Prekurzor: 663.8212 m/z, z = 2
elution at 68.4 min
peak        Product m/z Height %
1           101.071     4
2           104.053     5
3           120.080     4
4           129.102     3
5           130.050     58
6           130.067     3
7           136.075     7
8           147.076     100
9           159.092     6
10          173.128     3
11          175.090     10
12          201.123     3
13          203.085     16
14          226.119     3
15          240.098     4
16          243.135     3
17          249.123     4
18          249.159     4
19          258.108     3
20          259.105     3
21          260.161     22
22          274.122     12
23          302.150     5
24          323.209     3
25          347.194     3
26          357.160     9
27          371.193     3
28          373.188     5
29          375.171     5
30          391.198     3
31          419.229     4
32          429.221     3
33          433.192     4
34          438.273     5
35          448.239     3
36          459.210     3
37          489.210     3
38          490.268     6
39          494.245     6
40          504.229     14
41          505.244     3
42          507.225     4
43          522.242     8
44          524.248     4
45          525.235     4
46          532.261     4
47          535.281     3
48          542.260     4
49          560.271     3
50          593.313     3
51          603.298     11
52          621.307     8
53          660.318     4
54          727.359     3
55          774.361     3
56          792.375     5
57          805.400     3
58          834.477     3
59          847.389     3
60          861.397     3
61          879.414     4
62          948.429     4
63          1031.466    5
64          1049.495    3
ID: MAATFVGNSTSIQ
Confidence in the match: 0.99
Mods: none | Calculated mass: 1325.6286 Da | Error: -0.5 ppm | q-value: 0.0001 | Observed mass: 1325.628 Da | Specificity: one end was not made by the enzyme
Interpreted peaks: y(1) at 147.08 | y(2) at 260.16 | y(3) at 347.19 | y(4) at 448.24 | y(5) at 535.28 | y(8) at 805.40 | b(2) at 203.09 | b(3) at 274.12 | b(4) at 375.17 | b(5) at 522.24 | b(6) at 621.31 | b(8) at 792.38 | b(9) at 879.41 | y(1)-17 at 130.05 | y(2)-17 at 243.14 | b(4)-18 at 357.16 | b(5)-18 at 504.23 | b(6)-18 at 603.30 | b(7)-18 at 660.32 | b(8)-18 at 774.36 | b(9)-18 at 861.40 | a(2) at 175.09 | a(5) at 494.25 | a(6) at 593.31 | int(SI-28) at 173.13 | int(SI) at 201.12 | int(TF) at 249.12 | int(GNS) at 259.11 | int(AATF) at 391.20 | int(ATFV) at 419.23 | Q immonium at 101.07 | M immonium at 104.05 | F immonium at 120.08

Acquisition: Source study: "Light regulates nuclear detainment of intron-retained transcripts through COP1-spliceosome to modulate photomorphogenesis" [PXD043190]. The sample was obtained from Arabidopsis thaliana. Conditions of this sample: genotype: DCS3 overexpression (HA tag); treatment: immunoprecipitation bait DCS3 (HA tag). Cleaved with trypsin. Spectra from Orbitrap Fusion, fragmentation method HCD.